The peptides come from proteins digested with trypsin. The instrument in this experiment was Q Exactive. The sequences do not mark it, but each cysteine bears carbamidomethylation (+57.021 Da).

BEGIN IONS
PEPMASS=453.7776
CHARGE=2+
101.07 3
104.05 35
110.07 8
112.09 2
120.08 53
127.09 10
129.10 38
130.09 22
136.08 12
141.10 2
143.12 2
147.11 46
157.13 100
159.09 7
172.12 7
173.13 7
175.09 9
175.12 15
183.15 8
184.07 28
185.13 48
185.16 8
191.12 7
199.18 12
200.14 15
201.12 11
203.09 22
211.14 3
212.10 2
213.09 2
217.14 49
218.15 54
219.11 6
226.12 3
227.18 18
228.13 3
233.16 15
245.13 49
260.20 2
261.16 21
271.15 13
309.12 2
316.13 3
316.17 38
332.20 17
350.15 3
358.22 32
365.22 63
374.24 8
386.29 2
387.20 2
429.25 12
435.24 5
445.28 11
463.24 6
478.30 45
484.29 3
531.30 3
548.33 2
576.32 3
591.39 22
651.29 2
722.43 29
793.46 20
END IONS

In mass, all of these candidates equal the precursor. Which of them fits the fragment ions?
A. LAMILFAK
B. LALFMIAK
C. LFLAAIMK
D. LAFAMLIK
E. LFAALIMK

A (LAMILFAK). The counts of b and y ions that match are 10 for A, 7 for B, 5 for C, 6 for D and 4 for E.

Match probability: 0.99
Ion assignments:
mz,ion
104.05,immonium M
120.08,immonium F
129.10,y1-H2O
130.09,y1-NH3
147.11,y1
157.13,a2
175.09,AM-CO internal
185.13,b2
191.12,FA-CO internal
199.18,IL-CO internal
200.14,y2-H2O
201.12,y2-NH3
203.09,AM internal
217.14,MI-CO internal
218.15,y2
219.11,FA internal
227.18,IL internal
233.16,LF-CO internal
245.13,MI internal
261.16,LF internal
316.17,b3
332.20,LFA internal
358.22,MIL internal
365.22,y3
374.24,ILF internal
429.25,b4
445.28,ILFA internal
478.30,y4
591.39,y5
722.43,y6
793.46,y7